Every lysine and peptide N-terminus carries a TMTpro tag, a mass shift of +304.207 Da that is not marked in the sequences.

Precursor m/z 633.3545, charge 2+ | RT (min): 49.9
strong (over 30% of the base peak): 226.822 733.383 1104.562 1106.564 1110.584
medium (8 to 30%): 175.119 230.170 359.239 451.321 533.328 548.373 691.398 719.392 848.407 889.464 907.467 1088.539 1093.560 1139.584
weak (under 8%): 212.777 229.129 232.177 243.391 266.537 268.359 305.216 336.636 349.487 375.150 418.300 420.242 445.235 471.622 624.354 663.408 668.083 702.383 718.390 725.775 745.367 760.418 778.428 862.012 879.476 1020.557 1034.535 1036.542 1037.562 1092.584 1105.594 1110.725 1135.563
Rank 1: LDSASEIAR - confident
Modified residues: only the fixed ones; Formula: C47[13C]7H93N13[15N]2O19; Calculated monoisotopic mass: 1264.6948 Da; Mass error: -0.3 ppm; Share of listed intensity explained: 34%; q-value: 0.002; Observed mass: 1264.694 Da
Identified fragments: y1 at 175.12; y3 at 359.24; y7 at 733.38; y8 at 848.41; b1 at 418.30; b2 at 533.33; b4 at 691.40; b5 at 778.43; b6 at 907.47; b7 at 1020.56; y2-NH3 at 229.13; b5-H2O at 760.42; b6-H2O at 889.46; a6 at 879.48; precursor-H2O^2 at 624.35; int. SASE at 375.15; intact tag at 305.22

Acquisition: Protease used: trypsin. The mass spectrometer used for acquisition was Orbitrap Fusion Lumos.